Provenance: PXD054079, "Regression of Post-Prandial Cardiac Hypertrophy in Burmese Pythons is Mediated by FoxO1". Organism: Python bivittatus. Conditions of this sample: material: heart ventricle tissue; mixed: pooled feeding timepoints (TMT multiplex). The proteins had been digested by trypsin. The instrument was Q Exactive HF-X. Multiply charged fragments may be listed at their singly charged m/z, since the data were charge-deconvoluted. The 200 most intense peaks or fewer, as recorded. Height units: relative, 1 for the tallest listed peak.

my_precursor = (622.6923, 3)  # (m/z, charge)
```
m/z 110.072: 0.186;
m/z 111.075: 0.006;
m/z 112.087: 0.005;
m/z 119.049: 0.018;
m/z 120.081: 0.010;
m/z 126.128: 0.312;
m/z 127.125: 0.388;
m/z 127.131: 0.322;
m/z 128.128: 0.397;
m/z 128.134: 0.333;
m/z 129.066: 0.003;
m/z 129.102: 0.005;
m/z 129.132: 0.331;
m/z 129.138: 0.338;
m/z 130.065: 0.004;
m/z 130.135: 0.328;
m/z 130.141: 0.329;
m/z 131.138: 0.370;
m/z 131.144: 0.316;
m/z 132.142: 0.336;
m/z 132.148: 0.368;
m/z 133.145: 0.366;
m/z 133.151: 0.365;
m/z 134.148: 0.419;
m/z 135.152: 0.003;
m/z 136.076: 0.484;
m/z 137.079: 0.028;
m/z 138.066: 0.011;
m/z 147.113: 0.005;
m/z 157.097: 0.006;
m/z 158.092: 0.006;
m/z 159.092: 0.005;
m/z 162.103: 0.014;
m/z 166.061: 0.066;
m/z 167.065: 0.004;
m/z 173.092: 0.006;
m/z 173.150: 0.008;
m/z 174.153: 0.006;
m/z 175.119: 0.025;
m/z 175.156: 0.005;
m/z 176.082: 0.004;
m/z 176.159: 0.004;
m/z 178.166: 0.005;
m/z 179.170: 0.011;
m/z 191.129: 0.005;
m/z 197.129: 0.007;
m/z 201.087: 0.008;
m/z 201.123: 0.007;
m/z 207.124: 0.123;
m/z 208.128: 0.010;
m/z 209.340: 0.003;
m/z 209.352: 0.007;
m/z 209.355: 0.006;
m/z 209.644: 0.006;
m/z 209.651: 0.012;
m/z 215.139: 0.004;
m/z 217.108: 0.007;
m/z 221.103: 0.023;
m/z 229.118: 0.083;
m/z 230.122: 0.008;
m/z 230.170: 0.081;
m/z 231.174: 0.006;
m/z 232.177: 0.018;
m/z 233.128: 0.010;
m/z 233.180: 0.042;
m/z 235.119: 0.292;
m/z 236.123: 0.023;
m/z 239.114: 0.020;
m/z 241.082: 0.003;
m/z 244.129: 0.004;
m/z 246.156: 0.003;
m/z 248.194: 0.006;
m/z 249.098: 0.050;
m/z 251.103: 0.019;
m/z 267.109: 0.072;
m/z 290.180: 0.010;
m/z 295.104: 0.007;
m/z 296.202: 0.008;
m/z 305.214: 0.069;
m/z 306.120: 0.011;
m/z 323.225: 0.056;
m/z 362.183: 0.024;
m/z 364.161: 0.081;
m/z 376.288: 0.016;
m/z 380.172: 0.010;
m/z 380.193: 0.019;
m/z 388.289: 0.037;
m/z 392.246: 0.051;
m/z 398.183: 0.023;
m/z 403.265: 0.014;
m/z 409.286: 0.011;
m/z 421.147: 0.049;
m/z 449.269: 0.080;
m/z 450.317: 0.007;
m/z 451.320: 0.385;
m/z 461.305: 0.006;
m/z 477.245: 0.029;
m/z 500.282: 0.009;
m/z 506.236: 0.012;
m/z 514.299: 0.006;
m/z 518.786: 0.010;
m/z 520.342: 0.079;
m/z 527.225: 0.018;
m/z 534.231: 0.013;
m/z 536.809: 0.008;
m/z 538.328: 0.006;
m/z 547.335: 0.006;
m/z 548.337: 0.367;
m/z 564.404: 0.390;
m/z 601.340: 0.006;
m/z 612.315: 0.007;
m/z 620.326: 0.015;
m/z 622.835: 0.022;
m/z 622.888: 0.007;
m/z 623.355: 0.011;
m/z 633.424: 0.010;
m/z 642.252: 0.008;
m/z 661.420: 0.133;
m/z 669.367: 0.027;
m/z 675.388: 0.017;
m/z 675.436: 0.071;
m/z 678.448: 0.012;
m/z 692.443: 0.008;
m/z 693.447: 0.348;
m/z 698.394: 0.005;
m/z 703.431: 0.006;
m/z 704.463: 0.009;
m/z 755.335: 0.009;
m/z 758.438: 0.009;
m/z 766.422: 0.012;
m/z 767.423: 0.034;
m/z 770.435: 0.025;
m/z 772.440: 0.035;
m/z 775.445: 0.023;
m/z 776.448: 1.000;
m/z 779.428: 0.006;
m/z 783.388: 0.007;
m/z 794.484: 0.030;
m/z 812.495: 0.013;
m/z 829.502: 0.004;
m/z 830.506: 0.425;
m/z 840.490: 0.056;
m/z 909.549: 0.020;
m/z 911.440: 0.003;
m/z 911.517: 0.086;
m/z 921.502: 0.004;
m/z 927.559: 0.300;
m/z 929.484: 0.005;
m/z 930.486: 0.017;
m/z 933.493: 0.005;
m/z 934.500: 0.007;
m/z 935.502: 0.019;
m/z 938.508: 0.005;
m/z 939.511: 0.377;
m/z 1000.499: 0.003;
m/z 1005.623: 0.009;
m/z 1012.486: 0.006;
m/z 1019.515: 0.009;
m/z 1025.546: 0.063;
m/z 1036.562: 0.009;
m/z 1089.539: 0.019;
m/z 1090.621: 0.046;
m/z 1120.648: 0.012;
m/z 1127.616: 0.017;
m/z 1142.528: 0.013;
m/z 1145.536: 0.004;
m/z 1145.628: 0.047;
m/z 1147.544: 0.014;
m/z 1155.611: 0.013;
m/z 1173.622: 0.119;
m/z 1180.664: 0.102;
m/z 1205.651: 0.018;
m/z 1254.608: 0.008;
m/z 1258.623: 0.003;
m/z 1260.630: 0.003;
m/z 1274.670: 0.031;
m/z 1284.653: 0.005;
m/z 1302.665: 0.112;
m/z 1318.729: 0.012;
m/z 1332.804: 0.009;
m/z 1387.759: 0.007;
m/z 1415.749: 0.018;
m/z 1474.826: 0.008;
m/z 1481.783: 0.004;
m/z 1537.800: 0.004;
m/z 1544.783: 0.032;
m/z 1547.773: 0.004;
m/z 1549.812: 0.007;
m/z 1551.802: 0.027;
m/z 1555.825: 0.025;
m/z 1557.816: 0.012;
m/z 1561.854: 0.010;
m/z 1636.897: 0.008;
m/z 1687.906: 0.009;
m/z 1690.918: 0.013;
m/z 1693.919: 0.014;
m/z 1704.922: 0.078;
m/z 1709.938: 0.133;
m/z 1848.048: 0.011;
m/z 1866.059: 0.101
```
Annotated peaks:
y1	451.320
y2	564.404
y3	693.447
y4	830.506
y5	927.559
y6	1090.621
y7	1205.651
y8	1318.729
y10	1474.826
b1	392.246
b2	449.269
b3	548.337
b4	661.420
b5	776.448
b6	939.511
b7	1036.562
b8	1173.622
b9	1302.665
b10	1415.749
y3-H2O	675.436
y4-H2O	812.495
y5-H2O	909.549
y6-H2O^2+	536.809
b5-H2O	758.438
b6-H2O	921.502
b8-H2O	1155.611
b9-H2O	1284.653
a3	520.342
a4	633.424
a6	911.517
a8	1145.628
a9	1274.670
a10	1387.759
precursor	1866.059
int. GV-CO	129.102
int. GV	157.097
int. ID-CO	201.123
int. PH-CO	207.124
int. ID	229.118
int. PH	235.119
int. HE-CO	239.114
int. HE-H2O	249.098
int. HE	267.109
int. HEI-H2O	362.183
int. PHE	364.161
int. HEI	380.193
int. YPH	398.183
int. PHEI	477.245
int. YPHE	527.225
Imm-H	110.072
Imm-Y	136.076
cleaved tag	305.214
tag reporter	126.128
tag reporter	127.125
tag reporter	127.131
tag reporter	128.128
tag reporter	128.134
tag reporter	129.132
tag reporter	129.138
tag reporter	130.135
tag reporter	130.141
tag reporter	131.138
tag reporter	131.144
tag reporter	132.142
tag reporter	132.148
tag reporter	133.145
tag reporter	133.151
tag reporter	134.148
tag reporter	135.152
Imm-H M+1	111.075
Imm-Y M+1	137.079
int. PH-CO M+1	208.128
int. ID M+1	230.122
int. PH M+1	236.123
Top hit: [+304.2071]-SGVIDYPHEIK[+304.2071]
Probability correct: 99%
Modifications: a TMTpro tag on the N-terminus and a TMTpro tag on K11
Theoretical neutral mass: 1865.0544 Da
Share of listed intensity explained: 86%
Bonds covered: 10 of 10
Protein: Leucyl-cystinyl aminopeptidase (LNPEP, A0A9F2QXR8)
Residues: 678-688
Neutral mass: 1865.055 Da